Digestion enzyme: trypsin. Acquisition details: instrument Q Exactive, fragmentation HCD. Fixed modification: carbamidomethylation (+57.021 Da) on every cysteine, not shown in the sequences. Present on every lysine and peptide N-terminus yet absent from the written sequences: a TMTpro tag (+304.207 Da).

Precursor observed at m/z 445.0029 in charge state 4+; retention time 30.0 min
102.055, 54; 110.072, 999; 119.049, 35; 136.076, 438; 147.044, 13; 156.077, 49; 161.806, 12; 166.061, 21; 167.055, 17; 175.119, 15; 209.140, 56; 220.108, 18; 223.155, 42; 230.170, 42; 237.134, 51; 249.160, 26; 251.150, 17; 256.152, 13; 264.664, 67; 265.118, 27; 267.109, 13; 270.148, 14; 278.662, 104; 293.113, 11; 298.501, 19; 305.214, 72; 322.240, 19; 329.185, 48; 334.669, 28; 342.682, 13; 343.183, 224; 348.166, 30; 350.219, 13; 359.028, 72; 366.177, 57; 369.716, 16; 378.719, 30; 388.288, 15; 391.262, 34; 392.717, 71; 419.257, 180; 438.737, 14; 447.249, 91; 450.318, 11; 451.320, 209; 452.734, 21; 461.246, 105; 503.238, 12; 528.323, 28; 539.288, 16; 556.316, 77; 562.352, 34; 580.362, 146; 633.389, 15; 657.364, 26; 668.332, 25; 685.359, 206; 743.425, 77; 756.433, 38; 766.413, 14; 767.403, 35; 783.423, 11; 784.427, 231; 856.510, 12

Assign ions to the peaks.
451.320: y1 +K
580.362: y2 +E
743.425: y3 +Y
856.510: y4 +I
419.257: b1 +N
556.316: b2 +H
278.662: b2 2+
685.359: b3 +E
343.183: b3 2+
784.427: b4 +V
392.717: b4 2+
461.246: b5 2+ +H
562.352: y2-H2O
539.288: b2-NH3
270.148: b2-NH3 2+
668.332: b3-NH3
334.669: b3-NH3 2+
766.413: b4-H2O
767.403: b4-NH3
452.734: b5-NH3 2+
391.262: a1
528.323: a2
657.364: a3
756.433: a4
209.140: internal-VH-CO
223.155: internal-HI-CO
237.134: internal-VH
251.150: internal-HI
265.118: internal-YE-CO
267.109: internal-HE
293.113: internal-YE
348.166: internal-HEV-H2O
350.219: internal-VHI
366.177: internal-HEV
503.238: internal-HEVH
102.055: imm(E)
110.072: imm(H)
136.076: imm(Y)
305.214: cleaved tag

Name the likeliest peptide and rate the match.
NHEVHIYEK
Conf.: 99%

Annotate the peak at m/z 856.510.
At m/z 856.510 the ion is y4, which denotes the last 4 residues (IYEK), charge 1+.

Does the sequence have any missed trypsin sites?
It has none.

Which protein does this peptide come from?
Actin-related protein 2/3 complex subunit 1B (ARPC1B, O15143), residues 29 to 37.